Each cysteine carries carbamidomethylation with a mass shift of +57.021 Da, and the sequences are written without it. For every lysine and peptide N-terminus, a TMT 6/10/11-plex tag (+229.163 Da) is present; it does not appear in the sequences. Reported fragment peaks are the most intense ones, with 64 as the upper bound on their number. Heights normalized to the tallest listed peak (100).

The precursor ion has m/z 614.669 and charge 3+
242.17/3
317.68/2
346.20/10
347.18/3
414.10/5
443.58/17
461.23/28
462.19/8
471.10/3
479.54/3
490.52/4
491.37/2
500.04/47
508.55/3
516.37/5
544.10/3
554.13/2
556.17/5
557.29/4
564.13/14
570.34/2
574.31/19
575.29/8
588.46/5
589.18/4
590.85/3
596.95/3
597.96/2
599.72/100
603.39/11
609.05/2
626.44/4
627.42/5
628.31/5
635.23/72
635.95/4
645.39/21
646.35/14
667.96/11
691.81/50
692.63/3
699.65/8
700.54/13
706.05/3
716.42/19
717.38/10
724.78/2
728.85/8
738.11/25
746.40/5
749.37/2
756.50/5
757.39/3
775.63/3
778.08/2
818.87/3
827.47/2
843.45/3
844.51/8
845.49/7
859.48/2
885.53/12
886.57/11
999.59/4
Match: ALSSPAELQAAIDGNR, 99%
Modified residues: only the fixed ones; Elemental formula: C75[13C]4H133N22[15N]O27; Intensity explained: 65%; Cleavages seen: 9 of 15; Species: Homo sapiens; Precursor neutral mass: 1840.985 Da; Stretches of unproven order: A1-S4, P5-A6, G14-R16
Assigned peaks: 346.20 [y3+ +GNR]; 461.23 [y4+ +D]; 574.31 [y5+ +I]; 645.39 [y6+ +A]; 716.42 [y7+ +A]; 844.51 [y8+ +Q]; 588.46 [b4+]; 756.50 [b6+ +PA]; 885.53 [b7+ +E]; 500.04 [b8++ +L]; 564.13 [b9++ +Q]; 599.72 [b10++ +A]; 635.23 [b11++ +A]; 691.81 [b12++ +I]; 827.47 [y8-NH3+]; 462.19 [y4+ M+1]; 575.29 [y5+ M+1]; 717.38 [y7+ M+1]; 757.39 [b6+ M+1]

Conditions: The material is from Homo sapiens. The sample: run type: fraction series; strain: Jurkat; material: cells; health: T-cell acute lymphoblastic leukemia cell line; time: 4 hours; tmt channels: vehicle (DMSO) x3, ALV1 1 µM, ALV2 1 µM; fraction: 10. The digestion used trypsin. Acquisition: CID on Orbitrap Fusion Lumos. Fragment tolerance: 0.5 m/z.